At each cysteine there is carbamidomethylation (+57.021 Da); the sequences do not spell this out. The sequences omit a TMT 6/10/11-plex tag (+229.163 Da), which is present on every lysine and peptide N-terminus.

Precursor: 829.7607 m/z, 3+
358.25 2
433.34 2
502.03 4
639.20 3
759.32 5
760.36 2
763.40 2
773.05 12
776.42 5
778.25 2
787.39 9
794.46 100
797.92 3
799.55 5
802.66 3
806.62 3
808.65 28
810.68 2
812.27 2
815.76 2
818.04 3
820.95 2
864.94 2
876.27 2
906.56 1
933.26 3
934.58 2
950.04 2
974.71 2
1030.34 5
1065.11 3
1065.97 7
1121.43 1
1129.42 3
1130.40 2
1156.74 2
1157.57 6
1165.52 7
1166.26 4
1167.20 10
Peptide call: QACSSLGPVLNESRPVVCER, fairly confident
PTMs: only the fixed ones | Elemental formula: C100[13C]4H176N31[15N]O34S2 | Calculated monoisotopic mass: 2486.2573 Da | Share of listed intensity explained: 14% | Backbone bonds with an ion: 8 of 19 | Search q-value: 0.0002 | Source protein: E3 ubiquitin-protein ligase SH3RF1 (SH3RF1, Q7Z6J0) | Position in protein: 814-833 | Taxon: Homo sapiens | Observed mass: 2486.260 Da
Ion assignments:
mz,ion
759.32,y6
806.62,y14²⁺
950.04,y17²⁺
763.40,b5
876.27,b6
933.26,b7
1030.34,b8
1129.42,b9
787.39,b13²⁺
760.36,y6 13C
1130.40,b9 13C

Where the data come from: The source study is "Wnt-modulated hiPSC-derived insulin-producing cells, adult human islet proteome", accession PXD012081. The origin of the sample is Homo sapiens. Cleaved with trypsin. MS/MS on Orbitrap Fusion, fragmentation by CID. The fragment scans are low resolution (about ±0.5 m/z).